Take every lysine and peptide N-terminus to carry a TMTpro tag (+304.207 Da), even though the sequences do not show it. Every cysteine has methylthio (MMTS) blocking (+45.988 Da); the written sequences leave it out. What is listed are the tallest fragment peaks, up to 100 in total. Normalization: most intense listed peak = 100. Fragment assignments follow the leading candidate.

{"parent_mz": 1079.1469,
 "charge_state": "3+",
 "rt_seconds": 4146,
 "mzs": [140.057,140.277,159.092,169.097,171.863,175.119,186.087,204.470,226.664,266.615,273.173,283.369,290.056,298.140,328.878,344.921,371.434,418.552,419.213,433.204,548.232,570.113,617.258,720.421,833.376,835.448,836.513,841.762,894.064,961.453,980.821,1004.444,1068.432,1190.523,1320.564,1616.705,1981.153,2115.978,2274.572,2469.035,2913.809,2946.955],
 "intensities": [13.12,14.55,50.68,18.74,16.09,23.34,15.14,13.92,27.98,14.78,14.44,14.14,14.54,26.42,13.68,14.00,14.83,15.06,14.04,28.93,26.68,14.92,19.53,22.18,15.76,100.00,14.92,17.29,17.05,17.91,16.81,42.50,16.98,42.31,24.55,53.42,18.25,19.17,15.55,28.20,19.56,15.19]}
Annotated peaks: 175.119 y1; 433.204 y3; 548.232 y4; 833.376 y6; 1004.444 y8; 1190.523 y9; 1616.705 y13; 720.421 b5; 835.448 b6; 169.097 int(AP); 186.087 int(NA); 298.140 int(PAE); 159.092 immonium W
Best hit: GLSSADPNSDWNAPAEEWGNWVDEER, probability 90%
Chemical formula: C134[13C]7H200N36[15N]2O50
Calculated monoisotopic mass: 3234.4451 Da
Mass error: -8.1 ppm
Bonds covered: 9 of 25
Protein: Protein LYRIC (MTDH, Q86UE4)
Taxon: Homo sapiens
Neutral mass: 3234.419 Da
Peptide ends: one end was not made by the enzyme
Residues whose order the peaks leave open: G1-A5, P7-A13, P14-E17, G19-N20, W21-V22

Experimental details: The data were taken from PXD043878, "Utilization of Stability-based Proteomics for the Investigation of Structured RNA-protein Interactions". The sample derives from Homo sapiens. Sample conditions: strain: LNCaP; material: nuclear lysate. The proteins were cleaved with trypsin. MS2 spectra: HCD, acquired on Orbitrap Exploris 480.